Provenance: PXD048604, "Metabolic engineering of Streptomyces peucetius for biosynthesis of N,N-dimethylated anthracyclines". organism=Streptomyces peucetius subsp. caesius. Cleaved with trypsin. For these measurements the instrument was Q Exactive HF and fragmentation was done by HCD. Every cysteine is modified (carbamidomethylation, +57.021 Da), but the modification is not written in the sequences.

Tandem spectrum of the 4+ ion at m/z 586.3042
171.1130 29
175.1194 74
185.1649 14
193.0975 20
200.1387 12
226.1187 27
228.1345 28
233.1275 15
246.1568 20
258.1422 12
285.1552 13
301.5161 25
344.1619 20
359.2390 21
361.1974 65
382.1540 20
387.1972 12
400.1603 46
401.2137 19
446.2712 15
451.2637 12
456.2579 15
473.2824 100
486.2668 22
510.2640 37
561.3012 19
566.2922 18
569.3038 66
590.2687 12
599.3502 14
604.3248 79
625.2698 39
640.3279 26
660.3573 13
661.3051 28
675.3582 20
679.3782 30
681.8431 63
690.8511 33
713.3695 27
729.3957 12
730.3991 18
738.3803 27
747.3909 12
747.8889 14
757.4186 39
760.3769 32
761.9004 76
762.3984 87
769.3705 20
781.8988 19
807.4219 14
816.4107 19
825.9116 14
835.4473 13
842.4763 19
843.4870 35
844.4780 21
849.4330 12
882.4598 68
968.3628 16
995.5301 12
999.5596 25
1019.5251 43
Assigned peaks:
m/z 175.12: y1
m/z 246.16: y2
m/z 359.24: y3
m/z 473.28: y4
m/z 604.32: y5
m/z 675.36: y6
m/z 762.40: y7
m/z 849.43: y8
m/z 387.20: b3
m/z 486.27: b4
m/z 599.35: b5
m/z 882.46: b8
m/z 1019.53: b9
m/z 510.26: b9^2
m/z 640.33: b11^2
m/z 690.85: b12^2
m/z 747.39: b13^2
m/z 456.26: y4-17
m/z 681.84: b12-18^2
m/z 738.38: b13-18^2
m/z 781.90: b14-18^2
m/z 825.91: b15-17^2
m/z 171.11: int LG
m/z 200.14: int NL-28
m/z 228.13: int NL
m/z 747.89: b13^2 M+1
Rank 1: RTEVLGPEHPYTLSSAMNLAR (prob. 0.99)
Modified residues: none; Chemical formula: C101H164N30O32S; Error: +1.2 ppm; Intensity explained: 49%; Cleavages seen: 15 of 20; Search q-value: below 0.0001